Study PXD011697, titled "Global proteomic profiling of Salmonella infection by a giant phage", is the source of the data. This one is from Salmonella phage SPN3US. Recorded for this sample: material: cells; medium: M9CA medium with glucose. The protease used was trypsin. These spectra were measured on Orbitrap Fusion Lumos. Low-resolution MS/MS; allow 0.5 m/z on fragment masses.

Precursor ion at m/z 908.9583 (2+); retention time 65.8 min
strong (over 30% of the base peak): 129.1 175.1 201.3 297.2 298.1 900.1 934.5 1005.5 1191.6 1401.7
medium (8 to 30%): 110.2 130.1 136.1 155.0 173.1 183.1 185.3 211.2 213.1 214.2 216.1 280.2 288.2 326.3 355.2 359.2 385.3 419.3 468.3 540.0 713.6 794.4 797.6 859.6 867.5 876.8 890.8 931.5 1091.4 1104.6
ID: AESQPLSVAPEGAEYLR
Estimated probability: 0.99
Modifications: none
Formula: C79H125N21O28
Calculated mass: 1815.9003 Da
Precursor error: +1.0 ppm
Explained intensity: 47%
Bond coverage: 7 of 16
Precursor neutral mass: 1815.902 Da
Marked peaks: [(136.1, "imm Y"), (173.1, "a2"), (175.1, "y1"), (183.1, "b2-H2O"), (201.3, "b2"), (288.2, "y2 or b3"), (794.4, "b8-H2O"), (900.1, "precursor-H2O^2+"), (934.5, "y8"), (1005.5, "y9"), (1104.6, "y10"), (1191.6, "y11"), (1401.7, "y13")]